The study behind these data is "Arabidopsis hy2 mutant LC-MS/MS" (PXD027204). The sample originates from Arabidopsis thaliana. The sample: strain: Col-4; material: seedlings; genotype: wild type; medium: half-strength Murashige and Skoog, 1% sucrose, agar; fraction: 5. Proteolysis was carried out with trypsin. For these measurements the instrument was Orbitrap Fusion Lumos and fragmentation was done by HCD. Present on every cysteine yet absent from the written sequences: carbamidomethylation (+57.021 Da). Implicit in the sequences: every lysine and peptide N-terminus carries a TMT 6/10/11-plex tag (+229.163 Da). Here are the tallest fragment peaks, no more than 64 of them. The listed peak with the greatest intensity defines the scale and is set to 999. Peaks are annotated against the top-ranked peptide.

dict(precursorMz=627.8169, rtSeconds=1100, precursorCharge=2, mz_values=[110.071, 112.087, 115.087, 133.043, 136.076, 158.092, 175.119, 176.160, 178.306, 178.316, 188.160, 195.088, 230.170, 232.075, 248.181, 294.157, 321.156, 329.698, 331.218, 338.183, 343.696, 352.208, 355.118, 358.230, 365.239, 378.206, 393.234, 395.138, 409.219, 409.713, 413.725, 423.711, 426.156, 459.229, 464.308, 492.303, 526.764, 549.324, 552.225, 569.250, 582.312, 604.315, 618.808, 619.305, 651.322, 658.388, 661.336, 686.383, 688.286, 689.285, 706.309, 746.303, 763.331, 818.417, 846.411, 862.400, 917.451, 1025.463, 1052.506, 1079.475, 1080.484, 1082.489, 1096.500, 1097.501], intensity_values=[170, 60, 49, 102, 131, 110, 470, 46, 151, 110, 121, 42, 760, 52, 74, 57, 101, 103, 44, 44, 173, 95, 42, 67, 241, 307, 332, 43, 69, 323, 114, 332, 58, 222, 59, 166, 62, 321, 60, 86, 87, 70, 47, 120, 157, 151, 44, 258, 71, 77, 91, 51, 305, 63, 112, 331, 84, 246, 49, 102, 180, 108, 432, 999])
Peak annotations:
Imm-H 110.071
Imm-R-NH3 112.087
Imm-C(cam) 133.043
Imm-Y 136.076
y1-NH3 158.092
y1 175.119
int GH 195.088
intact tag 230.170
int CA 232.075
int VGH 294.157
y2-NH3 321.156
y2 338.183
b4^2 343.696
int GHC 355.118
a1 365.239
b1 393.234
int CAY 395.138
y3 409.219
b5^2 423.711
int GHCA 426.156
b6^2 459.229
a2 464.308
b2 492.303
b3 549.324
y4-NH3 552.225
y4 569.250
precursor-H2O^2 618.808
precursor-NH3^2 619.305
a4 658.388
b4 686.383
y5-NH3 689.285
y5 706.309
y6-NH3 746.303
y6 763.331
a5 818.417
b5 846.411
y7 862.400
b6 917.451
Possible identities:
- YVGHCAYR	99%
PTMs: only the fixed ones | Elemental formula: C53[13C]4H84N15[15N]O14S | Monoisotopic mass: 1253.6178 Da | Precursor mass error: +1.1 ppm | Matched intensity: 59% | Bond coverage: 7 of 7 | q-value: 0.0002 | Precursor neutral mass: 1253.619 Da | Order not fixed by the main ion series: none